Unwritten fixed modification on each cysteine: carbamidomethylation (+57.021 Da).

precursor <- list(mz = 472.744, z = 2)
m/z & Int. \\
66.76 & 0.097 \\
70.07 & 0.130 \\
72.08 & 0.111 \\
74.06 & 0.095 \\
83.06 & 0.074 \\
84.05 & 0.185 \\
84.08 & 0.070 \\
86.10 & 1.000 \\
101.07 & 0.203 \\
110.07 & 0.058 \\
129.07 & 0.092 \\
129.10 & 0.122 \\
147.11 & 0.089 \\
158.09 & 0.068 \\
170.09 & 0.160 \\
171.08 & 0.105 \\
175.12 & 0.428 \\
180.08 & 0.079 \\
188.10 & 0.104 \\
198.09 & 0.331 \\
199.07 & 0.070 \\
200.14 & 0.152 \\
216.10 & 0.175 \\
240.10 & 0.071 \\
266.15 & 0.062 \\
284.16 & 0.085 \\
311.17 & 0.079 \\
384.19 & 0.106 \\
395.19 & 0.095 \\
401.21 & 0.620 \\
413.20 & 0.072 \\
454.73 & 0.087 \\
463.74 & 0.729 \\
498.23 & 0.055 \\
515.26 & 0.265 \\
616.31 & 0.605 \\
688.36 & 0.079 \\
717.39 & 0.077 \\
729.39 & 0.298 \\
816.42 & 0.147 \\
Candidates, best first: {"QSITNPER": "99%"}
Modifications: none; Formula: C38H65N13O15; Calculated mass: 943.4723 Da; Share of listed intensity explained: 77%; Backbone bonds with an ion: 6 of 7; From protein: Chaperone protein DnaK (dnaK, A0AAE6KSK2); Residues: 57-64; Measured neutral mass: 943.473 Da; Residues whose order the peaks leave open: P6-E7
Peak identities: 86.10 imm L/I, 463.74 precursor-H2O 2+, 401.21 y3, 616.31 y5, 175.12 y1, 198.09 b2-H2O, 729.39 y6, 515.26 y4, 101.07 a1, 84.05 imm E-H2O, 216.10 b2, 816.42 y7, 70.07 imm P, 384.19 y3-NH3, 188.10 a2, 74.06 imm T, 311.17 b3-H2O, 413.20 b4-NH3, 199.07 b2-NH3, 158.09 y1-NH3, 498.23 y4-NH3

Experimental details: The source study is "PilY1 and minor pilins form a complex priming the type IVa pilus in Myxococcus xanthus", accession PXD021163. organism=Myxococcus xanthus DK 1622. Experimental condition: strain: DK1622 derivative. The digesting enzyme was trypsin. Source instrument: Q Exactive.